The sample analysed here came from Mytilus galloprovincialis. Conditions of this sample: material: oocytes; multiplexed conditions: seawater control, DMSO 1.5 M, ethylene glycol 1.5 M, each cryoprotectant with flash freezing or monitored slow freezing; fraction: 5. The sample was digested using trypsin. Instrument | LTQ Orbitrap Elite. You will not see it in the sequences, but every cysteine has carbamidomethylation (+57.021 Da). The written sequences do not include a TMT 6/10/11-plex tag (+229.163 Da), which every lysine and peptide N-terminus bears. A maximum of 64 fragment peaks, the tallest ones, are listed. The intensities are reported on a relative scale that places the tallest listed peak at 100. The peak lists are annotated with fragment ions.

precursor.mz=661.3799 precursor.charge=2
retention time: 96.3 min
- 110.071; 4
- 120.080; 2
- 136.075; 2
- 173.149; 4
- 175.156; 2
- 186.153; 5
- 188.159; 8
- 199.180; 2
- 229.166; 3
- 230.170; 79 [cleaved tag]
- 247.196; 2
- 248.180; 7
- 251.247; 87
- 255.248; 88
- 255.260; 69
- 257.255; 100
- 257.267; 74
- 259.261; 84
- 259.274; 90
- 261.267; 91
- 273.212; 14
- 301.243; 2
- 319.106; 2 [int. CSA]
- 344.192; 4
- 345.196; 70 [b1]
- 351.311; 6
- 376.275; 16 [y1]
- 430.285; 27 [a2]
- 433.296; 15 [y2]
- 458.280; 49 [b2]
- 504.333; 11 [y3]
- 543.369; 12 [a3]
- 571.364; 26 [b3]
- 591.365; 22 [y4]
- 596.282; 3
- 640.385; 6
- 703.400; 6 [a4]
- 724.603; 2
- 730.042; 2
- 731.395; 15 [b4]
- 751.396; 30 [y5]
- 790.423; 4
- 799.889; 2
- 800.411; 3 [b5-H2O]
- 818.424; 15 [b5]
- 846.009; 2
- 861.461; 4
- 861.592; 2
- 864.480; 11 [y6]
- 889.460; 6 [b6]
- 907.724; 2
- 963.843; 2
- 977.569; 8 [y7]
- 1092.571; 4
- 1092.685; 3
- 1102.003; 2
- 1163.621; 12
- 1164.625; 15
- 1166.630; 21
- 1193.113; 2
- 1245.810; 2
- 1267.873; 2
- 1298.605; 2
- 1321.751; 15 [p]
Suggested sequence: DLICSAGK (prob. 0.99)
Mods: only the fixed ones | Chemical formula: C51[13C]8H102N12[15N]2O17S | Calculated monoisotopic mass: 1320.7477 Da | Share of listed intensity explained: 34% | Bond coverage: 7 of 7 | Neutral mass: 1320.745 Da